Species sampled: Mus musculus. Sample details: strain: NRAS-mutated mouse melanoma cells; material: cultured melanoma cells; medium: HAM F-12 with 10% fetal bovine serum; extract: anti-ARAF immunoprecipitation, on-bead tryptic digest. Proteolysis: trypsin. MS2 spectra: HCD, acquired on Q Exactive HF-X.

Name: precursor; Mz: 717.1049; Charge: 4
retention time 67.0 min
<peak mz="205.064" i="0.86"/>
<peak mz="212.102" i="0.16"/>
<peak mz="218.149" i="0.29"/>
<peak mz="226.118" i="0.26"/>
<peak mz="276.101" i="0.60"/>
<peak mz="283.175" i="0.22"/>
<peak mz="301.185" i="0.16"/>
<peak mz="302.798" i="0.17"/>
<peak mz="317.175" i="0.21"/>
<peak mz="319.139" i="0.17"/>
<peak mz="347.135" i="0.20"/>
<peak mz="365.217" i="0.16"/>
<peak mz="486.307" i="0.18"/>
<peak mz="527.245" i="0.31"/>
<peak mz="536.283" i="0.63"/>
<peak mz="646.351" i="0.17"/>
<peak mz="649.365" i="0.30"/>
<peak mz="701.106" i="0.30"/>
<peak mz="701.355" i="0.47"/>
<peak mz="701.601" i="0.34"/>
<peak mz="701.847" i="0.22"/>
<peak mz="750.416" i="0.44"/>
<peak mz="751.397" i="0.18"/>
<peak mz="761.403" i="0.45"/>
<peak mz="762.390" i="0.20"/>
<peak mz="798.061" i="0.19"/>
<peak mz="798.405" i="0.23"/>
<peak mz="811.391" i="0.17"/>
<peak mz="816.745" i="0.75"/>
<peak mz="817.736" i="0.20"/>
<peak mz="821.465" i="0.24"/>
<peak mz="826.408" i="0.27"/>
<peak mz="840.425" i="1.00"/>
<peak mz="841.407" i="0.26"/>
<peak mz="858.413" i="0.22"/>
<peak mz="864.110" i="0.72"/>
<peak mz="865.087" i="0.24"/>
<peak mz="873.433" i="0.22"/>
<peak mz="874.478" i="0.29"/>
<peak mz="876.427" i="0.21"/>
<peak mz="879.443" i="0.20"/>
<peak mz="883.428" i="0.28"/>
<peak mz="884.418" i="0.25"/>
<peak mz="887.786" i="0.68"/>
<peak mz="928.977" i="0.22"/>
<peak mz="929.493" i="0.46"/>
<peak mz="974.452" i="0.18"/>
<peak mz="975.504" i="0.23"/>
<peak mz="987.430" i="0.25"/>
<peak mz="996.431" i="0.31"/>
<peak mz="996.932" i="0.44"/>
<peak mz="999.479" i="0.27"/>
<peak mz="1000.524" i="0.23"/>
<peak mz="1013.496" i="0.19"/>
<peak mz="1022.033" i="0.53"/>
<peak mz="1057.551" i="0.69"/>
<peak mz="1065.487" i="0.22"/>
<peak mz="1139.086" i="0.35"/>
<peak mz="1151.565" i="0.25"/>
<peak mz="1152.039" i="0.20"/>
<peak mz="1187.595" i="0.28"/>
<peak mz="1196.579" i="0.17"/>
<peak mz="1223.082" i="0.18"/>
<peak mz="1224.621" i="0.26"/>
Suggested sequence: GM(ox)AAAGNYAWVNRSSMTFLTRQAFAK
Est. probability: 0.99
Mods: oxidation on M2
Molecular formula: C126H193N37O36S2
Calculated monoisotopic mass: 2864.3850 Da
Precursor error: +1.9 ppm
Backbone bonds with an ion: 13 of 25
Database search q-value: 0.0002
From protein: RNA-splicing ligase RtcB homolog (Rtcb, Q99LF4)
Fragment matches: 840.43 = y22+++, 205.06 = b2, 816.75 = y21+++, 864.11 = y23+++, 1057.55 = y18++, 887.79 = y24+++, 276.10 = b3, 1022.03 = y17++, 701.36 = p-CH4SO++++ iso1, 1139.09 = y19++, 701.60 = p-CH4SO++++ iso2, 701.11 = p-CH4SO++++, 218.15 = y2, 883.43 = b24+++, 1187.60 = y20-NH3++, 1224.62 = y21++, 1151.57 = b21++, 821.47 = y7, 928.98 = y16++, 701.85 = p-CH4SO++++ iso3, 347.14 = b4, 879.44 = y15++, 212.10 = b3-CH4SO, 365.22 = y3